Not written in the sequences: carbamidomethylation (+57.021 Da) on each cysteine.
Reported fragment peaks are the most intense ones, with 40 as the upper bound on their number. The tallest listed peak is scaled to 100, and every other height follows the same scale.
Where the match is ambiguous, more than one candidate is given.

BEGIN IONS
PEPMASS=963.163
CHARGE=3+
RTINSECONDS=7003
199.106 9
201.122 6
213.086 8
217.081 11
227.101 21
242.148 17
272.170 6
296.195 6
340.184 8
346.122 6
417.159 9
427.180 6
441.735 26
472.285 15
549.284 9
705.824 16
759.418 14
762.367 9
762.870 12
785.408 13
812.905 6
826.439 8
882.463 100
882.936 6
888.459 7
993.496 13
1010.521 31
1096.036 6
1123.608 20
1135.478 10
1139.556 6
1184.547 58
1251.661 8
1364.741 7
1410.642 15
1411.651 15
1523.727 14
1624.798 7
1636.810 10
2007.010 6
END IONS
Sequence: LRQALEDEGGDPEIIQIQPPTDSLPR, fairly confident, 90%
Molecular formula: C124H203N35O44; Matched intensity: 83%; Cleavages seen: 11 of 25; Protein: SAFB-like, transcription modulator (SLTM, A0A671YC78); Position in protein: 43-68; Organism: Sparus aurata
Fragment matches: 882.463 = y8 | 1184.547 = b11 | 1010.521 = y9 | 441.735 = y8++ | 227.101 = internal PE | 1123.608 = y10 | 242.148 = internal IQ | 705.824 = b13++ | 1411.651 = b13 iso1 | 1410.642 = b13 | 472.285 = y4 | 1523.727 = b14 | 993.496 = y9-NH3 | 785.408 = y7 | 762.870 = b14++ iso1 | 217.081 = internal TD | 1636.810 = b15 | 199.106 = internal PT | 762.367 = b14++ | 1251.661 = y11 | 826.439 = b7 | 213.086 = internal DP | 340.184 = internal PEI | 1364.741 = y12 | 272.170 = y2 | 882.936 = b16++ | 201.122 = internal SL

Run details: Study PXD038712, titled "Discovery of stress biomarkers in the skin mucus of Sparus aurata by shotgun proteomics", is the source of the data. Sample from Sparus aurata. Conditions of this sample: material: skin mucus; treatment: hypoxia. Protein cleavage by trypsin. Tandem mass spectra were obtained on Q Exactive.